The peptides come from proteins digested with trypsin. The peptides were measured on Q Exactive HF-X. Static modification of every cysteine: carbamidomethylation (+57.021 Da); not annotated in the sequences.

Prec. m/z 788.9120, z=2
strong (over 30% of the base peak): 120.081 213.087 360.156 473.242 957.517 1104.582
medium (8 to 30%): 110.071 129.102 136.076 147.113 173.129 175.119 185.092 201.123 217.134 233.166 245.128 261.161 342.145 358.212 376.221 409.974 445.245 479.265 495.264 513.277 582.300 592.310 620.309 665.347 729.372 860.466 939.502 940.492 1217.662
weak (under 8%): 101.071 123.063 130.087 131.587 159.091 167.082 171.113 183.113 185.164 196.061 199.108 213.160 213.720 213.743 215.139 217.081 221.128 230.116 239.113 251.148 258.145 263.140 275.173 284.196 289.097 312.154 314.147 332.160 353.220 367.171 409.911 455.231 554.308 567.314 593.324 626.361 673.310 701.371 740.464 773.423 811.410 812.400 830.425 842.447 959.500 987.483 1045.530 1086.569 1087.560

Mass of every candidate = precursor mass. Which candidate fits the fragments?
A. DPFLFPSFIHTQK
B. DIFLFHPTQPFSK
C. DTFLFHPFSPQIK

Candidate A. The b and y ions that match come to 15 for A, 1 for B and 2 for C.

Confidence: 99%
Labelled peaks: 101.071: immonium Q | 110.071: immonium H | 120.081: immonium F | 129.102: y1-18 | 130.087: y1-17 | 147.113: y1 | 185.092: a2 | 213.087: b2 | 217.134: internal PF-28 | 230.116: internal TQ | 233.166: internal FL-28 | 239.113: internal HT | 245.128: internal PF | 251.148: internal IH | 258.145: y2-17 | 261.161: internal FL | 275.173: y2 | 332.160: a3 | 342.145: b3-18 | 358.212: y3-18 | 360.156: b3 | 367.171: internal HTQ | 376.221: y3 | 445.245: a4 | 455.231: b4-18 | 473.242: b4 | 479.265: y8^2 | 495.264: y4-18 | 513.277: y4 | 582.300: internal PSFIH | 592.310: a5 | 620.309: b5 | 626.361: y5 | 773.423: y6 | 842.447: y7-18 | 860.466: y7 | 939.502: y8-18 | 940.492: y8-17 | 957.517: y8 | 1086.569: y9-18 | 1087.560: y9-17 | 1104.582: y9 | 1217.662: y10